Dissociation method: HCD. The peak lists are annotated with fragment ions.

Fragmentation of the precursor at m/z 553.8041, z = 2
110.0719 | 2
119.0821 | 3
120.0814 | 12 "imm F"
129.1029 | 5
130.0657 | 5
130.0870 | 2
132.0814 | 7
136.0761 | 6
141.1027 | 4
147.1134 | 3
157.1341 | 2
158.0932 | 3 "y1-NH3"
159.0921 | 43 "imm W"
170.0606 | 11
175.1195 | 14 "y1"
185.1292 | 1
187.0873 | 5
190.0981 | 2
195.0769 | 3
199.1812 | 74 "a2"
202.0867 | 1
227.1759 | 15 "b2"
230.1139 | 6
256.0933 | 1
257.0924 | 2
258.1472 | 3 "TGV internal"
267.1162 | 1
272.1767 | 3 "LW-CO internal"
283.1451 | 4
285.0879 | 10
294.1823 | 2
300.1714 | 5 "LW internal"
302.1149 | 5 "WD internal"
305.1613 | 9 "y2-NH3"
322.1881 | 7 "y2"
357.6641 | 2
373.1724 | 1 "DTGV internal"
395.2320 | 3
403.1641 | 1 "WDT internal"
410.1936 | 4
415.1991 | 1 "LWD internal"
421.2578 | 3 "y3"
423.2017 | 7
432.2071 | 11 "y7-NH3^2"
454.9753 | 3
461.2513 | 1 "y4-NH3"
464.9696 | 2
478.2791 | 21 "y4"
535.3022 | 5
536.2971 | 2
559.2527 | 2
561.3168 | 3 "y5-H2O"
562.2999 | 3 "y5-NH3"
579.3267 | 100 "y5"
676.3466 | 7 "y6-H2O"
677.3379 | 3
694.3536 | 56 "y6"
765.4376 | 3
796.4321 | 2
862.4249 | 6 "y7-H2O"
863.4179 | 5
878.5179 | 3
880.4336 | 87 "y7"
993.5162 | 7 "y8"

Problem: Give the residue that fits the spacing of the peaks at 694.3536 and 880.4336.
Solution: The gap amounts to 186.0800; the matching residue is tryptophan (W) at residue mass 186.0793.

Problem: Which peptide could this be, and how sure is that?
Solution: LLWDTGVFR
Confidence: 0.99
Lower-ranked matches: none